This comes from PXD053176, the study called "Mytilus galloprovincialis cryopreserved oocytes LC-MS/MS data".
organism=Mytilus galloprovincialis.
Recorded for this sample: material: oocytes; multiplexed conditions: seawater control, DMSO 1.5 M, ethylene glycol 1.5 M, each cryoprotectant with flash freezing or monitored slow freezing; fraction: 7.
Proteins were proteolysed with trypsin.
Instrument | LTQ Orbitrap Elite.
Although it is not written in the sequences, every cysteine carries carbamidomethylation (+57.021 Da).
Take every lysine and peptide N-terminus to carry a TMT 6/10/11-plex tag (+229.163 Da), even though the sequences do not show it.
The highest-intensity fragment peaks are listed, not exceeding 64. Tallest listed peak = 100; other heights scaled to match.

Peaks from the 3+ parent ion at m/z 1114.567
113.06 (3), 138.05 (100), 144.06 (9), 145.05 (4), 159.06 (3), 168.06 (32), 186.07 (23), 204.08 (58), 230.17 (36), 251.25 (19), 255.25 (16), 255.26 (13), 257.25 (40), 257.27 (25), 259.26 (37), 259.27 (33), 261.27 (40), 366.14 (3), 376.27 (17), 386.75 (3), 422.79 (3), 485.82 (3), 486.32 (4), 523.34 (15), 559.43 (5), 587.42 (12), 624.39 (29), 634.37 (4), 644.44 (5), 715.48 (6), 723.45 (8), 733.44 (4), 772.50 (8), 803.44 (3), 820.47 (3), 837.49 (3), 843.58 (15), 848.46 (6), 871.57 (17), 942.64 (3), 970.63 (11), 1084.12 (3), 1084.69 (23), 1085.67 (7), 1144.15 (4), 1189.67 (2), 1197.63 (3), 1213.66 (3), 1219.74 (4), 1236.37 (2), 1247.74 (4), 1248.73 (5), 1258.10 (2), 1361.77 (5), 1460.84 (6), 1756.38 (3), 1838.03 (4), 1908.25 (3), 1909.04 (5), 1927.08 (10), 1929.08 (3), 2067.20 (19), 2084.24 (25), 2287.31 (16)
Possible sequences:
* KGAGVVNYN[+1257.4494]VTFK 0.90
Mods: an N-glycan of composition HexNAc3Hex4 on N9
Chemical formula: C136[13C]12H240N23[15N]3O59
Neutral mass: 3340.679 Da
Ions assigned: 138.05 [HexNAc fragment]; 204.08 [HexNAc]; 230.17 [whole tag]; 168.06 [HexNAc-2H2O]; 624.39 [y3]; 2084.24 [Y0]; 1084.69 [b7]; 186.07 [HexNAc-H2O]; 871.57 [b5]; 376.27 [y1]; 2287.31 [Y1]; 523.34 [y2]; 843.58 [a5]; 587.42 [b1]; 970.63 [b6]; 144.06 [HexNAc fragment]; 723.45 [y4]; 772.50 [b4]; 1460.84 [b10]; 715.48 [b3]; 1361.77 [b9]; 559.43 [a1]; 644.44 [b2]; 1247.74 [b8]; 1219.74 [a8]; 1144.15 [Y1++]; 837.49 [y5]; 366.14 [HexHexNAc]; 820.47 [y5-NH3]; 942.64 [a6]; 485.82 [b6++]; 386.75 [b4++]; 1213.66 [y8]